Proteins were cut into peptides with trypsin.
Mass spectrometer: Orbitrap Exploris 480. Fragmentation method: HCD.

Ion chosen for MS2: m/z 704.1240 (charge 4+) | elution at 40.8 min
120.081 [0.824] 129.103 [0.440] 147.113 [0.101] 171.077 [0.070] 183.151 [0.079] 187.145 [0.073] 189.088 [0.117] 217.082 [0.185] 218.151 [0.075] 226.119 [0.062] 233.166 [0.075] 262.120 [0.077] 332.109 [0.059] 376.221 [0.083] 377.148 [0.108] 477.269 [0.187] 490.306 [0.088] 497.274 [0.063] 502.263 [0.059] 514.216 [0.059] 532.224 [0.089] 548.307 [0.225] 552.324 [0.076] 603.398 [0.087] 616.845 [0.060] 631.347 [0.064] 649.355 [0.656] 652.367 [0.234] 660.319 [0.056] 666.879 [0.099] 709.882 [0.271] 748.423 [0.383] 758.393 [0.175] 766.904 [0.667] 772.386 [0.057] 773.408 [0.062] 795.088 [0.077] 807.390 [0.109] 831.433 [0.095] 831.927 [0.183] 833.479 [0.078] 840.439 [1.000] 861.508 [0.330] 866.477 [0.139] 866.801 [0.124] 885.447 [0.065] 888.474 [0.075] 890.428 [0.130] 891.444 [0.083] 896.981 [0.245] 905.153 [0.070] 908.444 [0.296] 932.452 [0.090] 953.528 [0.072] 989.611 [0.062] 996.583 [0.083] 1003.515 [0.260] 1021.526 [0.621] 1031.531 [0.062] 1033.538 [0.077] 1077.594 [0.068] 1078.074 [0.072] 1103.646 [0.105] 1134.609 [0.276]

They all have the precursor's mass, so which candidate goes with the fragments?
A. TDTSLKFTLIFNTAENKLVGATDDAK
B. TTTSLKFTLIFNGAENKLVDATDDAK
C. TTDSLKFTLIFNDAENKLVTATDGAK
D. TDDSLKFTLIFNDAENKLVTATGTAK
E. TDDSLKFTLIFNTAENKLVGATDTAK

D, namely TDDSLKFTLIFNDAENKLVTATGTAK. Matching b and y ions: 4 for A, 3 for B, 2 for C, 28 for D and 17 for E.

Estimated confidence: firm
What each peak is:
  840.439 y16++
  120.081 immonium F
  766.904 y15++
  649.355 y7
  1021.526 b9
  129.103 y1-H2O
  748.423 y8
  861.508 y9
  908.444 b8
  1134.609 b10
  709.882 y14++
  1003.515 b9-H2O
  896.981 y17++
  652.367 y13++
  548.307 y6
  477.269 y5
  217.082 b2
  831.927 y16-NH3++
  758.393 y15-NH3++
  866.477 y24+++
  890.428 b8-H2O
  189.088 a2
  807.390 b7
  377.148 FND internal
  1103.646 y11
  147.113 y1
  831.433 y16-H2O++
  532.224 b5
  490.306 LKFT internal
  376.221 y4
  262.120 FN internal
  1033.538 b18++
  552.324 y11++
  888.474 y17-NH3++
  218.151 y2
  953.528 y18++
  631.347 y7-H2O
  989.611 y10
  616.845 y12++
  514.216 b5-H2O
  502.263 b9-H2O++
  332.109 b3
  660.319 b6